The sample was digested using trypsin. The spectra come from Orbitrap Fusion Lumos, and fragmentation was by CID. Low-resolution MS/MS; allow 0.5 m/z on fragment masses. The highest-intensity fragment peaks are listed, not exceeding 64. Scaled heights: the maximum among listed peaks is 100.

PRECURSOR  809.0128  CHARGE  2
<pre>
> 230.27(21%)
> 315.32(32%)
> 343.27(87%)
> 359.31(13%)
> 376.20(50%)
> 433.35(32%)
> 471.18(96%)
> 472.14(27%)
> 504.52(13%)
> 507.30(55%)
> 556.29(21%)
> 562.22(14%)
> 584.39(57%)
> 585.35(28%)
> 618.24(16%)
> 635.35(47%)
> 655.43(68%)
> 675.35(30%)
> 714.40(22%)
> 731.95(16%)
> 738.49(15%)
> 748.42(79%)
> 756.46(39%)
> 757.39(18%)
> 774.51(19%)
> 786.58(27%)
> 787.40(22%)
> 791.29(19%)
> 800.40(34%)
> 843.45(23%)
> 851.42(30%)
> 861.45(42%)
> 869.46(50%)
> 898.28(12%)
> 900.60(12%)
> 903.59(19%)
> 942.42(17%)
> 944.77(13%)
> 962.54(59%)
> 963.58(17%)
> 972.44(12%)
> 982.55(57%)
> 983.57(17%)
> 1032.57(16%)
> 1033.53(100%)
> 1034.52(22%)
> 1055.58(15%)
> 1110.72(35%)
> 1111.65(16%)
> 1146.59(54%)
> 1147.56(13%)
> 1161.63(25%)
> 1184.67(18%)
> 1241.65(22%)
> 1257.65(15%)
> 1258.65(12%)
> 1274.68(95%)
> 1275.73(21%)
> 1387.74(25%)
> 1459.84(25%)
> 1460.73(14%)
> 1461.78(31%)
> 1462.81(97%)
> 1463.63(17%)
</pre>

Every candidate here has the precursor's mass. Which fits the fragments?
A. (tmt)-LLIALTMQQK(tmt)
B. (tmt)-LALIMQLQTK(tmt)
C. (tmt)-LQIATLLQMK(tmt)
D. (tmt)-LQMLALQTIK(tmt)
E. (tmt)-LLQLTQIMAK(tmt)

Candidate C, (tmt)-LQIATLLQMK(tmt). Matched fragment ions of the b and y series: 6 for A, 4 for B, 18 for C, 7 for D and 7 for E.

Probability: 0.99
Peak identities:
315.32  a1
343.27  b1
376.20  y1
471.18  b2
472.14  b2 M+1
507.30  y2
556.29  a3
584.39  b3
585.35  b3 M+1
618.24  y3-NH3
635.35  y3
655.43  b4
738.49  b5-H2O
748.42  y4
756.46  b5
757.39  b5 M+1
800.40  prec-H2O²⁺
843.45  y5-H2O
861.45  y5
869.46  b6
962.54  y6
963.58  y6 M+1
982.55  b7
983.57  b7 M+1
1033.53  y7
1034.52  y7 M+1
1110.72  b8
1111.65  b8 M+1
1146.59  y8
1147.56  y8 M+1
1241.65  b9
1257.65  y9-NH3
1258.65  y9-NH3 M+1
1274.68  y9
1275.73  y9 M+1